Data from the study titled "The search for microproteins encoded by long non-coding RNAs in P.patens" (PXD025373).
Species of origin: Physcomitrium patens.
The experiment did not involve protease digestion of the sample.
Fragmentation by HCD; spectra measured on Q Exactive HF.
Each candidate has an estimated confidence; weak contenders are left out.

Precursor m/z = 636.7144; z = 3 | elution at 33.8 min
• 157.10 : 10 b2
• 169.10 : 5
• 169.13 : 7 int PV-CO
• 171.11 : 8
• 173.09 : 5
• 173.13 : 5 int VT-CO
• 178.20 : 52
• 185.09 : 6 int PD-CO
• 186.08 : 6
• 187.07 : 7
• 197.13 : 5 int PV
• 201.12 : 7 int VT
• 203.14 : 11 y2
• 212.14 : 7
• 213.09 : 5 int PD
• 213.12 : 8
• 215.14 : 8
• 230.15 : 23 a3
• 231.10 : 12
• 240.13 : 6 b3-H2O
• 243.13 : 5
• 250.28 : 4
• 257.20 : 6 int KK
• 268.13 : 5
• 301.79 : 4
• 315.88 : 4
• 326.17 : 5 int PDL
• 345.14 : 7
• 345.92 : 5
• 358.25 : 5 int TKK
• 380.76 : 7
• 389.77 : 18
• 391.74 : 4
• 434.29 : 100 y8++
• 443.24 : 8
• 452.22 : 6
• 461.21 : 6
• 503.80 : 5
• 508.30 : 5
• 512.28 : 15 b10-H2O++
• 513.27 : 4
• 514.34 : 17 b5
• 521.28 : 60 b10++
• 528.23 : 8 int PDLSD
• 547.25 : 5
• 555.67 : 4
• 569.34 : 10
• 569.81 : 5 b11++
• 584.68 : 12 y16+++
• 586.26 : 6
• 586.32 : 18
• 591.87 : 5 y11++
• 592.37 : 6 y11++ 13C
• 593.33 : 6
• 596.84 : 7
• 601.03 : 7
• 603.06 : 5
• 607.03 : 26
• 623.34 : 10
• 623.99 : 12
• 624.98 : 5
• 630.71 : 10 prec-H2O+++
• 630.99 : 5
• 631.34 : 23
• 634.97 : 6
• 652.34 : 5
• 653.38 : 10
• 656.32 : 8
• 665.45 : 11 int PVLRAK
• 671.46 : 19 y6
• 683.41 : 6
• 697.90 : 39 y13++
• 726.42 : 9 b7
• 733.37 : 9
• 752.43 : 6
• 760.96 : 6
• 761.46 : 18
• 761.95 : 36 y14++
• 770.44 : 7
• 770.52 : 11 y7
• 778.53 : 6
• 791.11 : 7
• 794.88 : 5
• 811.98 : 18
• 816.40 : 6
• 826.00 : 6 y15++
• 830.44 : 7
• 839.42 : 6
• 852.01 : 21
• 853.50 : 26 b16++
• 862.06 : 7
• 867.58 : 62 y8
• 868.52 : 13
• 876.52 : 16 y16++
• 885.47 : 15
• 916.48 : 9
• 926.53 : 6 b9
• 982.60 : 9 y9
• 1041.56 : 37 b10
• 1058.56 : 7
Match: GVTKKPDLSDPVLRAKLA
Confidence in the match: very high
Close rivals: nothing close
Modified residues: none | Chemical formula: C85H150N24O25 | Error: +0.5 ppm | Bonds covered: 10 of 17 | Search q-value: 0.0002 | Stretches of unproven order: G1-V2, P6-D7, L8-S9, L13-K16, L17-A18